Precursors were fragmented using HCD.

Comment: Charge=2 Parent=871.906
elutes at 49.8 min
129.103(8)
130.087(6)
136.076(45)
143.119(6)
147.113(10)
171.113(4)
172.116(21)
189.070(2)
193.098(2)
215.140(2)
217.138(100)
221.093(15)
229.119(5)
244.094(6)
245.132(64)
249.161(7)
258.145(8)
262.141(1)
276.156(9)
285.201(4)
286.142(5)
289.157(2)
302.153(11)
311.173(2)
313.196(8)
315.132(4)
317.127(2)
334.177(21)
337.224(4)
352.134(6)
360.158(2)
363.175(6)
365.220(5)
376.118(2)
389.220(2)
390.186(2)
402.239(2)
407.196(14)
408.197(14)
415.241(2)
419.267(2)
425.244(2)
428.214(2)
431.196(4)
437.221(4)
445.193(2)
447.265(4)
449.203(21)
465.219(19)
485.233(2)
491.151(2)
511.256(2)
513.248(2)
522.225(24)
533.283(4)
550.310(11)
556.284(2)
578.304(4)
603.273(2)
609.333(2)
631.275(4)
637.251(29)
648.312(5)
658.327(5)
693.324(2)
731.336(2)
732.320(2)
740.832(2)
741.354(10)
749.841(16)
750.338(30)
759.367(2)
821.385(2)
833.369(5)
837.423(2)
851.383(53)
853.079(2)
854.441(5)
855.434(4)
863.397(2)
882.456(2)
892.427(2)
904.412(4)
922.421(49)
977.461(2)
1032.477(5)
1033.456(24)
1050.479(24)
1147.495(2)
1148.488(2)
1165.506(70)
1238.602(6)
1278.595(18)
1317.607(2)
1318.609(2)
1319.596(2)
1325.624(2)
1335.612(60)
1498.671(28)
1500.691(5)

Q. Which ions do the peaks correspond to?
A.
147.113: y1 +K
276.156: y2 +E
407.196: y3 +M
522.225: y4 +D
637.251: y5 +D
750.338: y6 +L
851.383: y7 +T
922.421: y8 +A
1050.479: y9 +Q
1165.506: y10 +D
1278.595: y11 +L
1335.612: y12 +G
1498.671: y13 +Y
749.841: y13++
245.132: b2 +ML
408.197: b3 +Y
465.219: b4 +G
578.304: b5 +L
693.324: b6 +D
821.385: b7 +Q
892.427: b8 +A
129.103: y1-H2O
130.087: y1-NH3
258.145: y2-H2O
732.320: y6-H2O
833.369: y7-H2O
904.412: y8-H2O
1032.477: y9-H2O
1033.456: y9-NH3
1147.495: y10-H2O
1148.488: y10-NH3
1317.607: y12-H2O
740.832: y13-H2O++
390.186: b3-H2O
1318.609: b12-H2O
1319.596: b12-NH3
217.138: a2
437.221: a4
550.310: a5
863.397: prec-NH3++
143.119: int GL-CO
171.113: int GL
193.098: int YG-CO
215.140: int TL
221.093: int YG
229.119: int LD
244.094: int DQ
286.142: int GLD
315.132: int DQA
334.177: int LYG
376.118: int DME
428.214: int LDQA
445.193: int TLDD
449.203: int YGLD
136.076: Y immonium

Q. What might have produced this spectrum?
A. MLYGLDQATLDDMEK
Match probability: 99%

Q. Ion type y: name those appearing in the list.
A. y1, y2, y3, y4, y5, y6, y7, y8, y9, y10, y11, y12 and y13.

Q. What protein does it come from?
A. Mediator of RNA polymerase II transcription subunit 14 (MED14, O60244), residues 466 to 480.

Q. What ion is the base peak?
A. The peak at m/z 217.138 comes from a2, that is, the first 2 residues (ML), charge 1+, minus CO.

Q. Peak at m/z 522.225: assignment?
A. Assignment for m/z 522.225: y4, i.e. the last 4 residues (DMEK), charge 1+.